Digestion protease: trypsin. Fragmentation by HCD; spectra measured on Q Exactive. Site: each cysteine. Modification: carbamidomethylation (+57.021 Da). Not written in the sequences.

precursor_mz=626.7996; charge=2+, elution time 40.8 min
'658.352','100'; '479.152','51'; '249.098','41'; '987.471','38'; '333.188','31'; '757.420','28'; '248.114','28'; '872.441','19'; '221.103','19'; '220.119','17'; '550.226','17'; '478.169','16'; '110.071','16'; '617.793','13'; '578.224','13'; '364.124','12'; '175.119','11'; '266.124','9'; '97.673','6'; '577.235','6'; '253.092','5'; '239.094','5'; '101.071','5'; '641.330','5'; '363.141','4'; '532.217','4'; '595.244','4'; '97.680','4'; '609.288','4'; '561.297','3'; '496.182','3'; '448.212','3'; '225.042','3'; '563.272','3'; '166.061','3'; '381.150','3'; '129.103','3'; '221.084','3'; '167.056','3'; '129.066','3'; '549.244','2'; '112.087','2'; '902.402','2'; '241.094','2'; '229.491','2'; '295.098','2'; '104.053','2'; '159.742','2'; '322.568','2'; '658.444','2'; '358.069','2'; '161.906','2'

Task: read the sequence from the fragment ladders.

Converting the precursor at m/z 626.7996 (2+) to neutral mass gives 1251.585 Da.

y series read C-terminus first; origin at water plus a proton (19.018):
y1 175.119: +156.101 = R
y3 333.188: +158.069 = possibly A + S, or G + T (order not shown)
y4 448.212: +115.024 = D
y5 561.297: +113.085 = L/I
y6 658.352: +97.055 = P
y7 757.420: +99.068 = V
y8 872.441: +115.021 = D
y9 987.471: +115.030 = D
From: last y ion; to: whole peptide (MH+); difference: 265.12 = possibly H + Q (order not shown)

The b series goes from the N-terminus, and its starting value is a proton (1.007):
b2 266.124: +265.117 = possibly H + Q (order not shown)
b3 381.150: +115.026 = D
b4 496.182: +115.032 = D
b5 595.244: +99.062 = V

That gives [265.117]DDVPLD[158.069]R; these steps do not settle the rest. Each L may be isoleucine.

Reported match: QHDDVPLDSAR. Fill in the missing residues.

The gap of 265.117 is QH, calculated 265.117.
The gap of 158.069 is SA, calculated 158.069.
Peptide mass: 1251.584 Da (calculated).

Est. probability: 99%
Interpreted peaks: 175.119 [y1], 333.188 [y3], 448.212 [y4], 561.297 [y5], 658.352 [y6], 757.420 [y7], 872.441 [y8], 987.471 [y9], 266.124 [b2], 381.150 [b3], 496.182 [b4], 595.244 [b5], 641.330 [y6-NH3], 248.114 [b2-H2O], 249.098 [b2-NH3], 363.141 [b3-H2O], 364.124 [b3-NH3], 478.169 [b4-H2O], 479.152 [b4-NH3], 577.235 [b5-H2O], 578.224 [b5-NH3], 902.402 [b8-H2O], 101.071 [a1], 617.793 [prec-H2O^2], 253.092 [int(HD)], 110.071 [H immonium], 112.087 [R-NH3 immonium]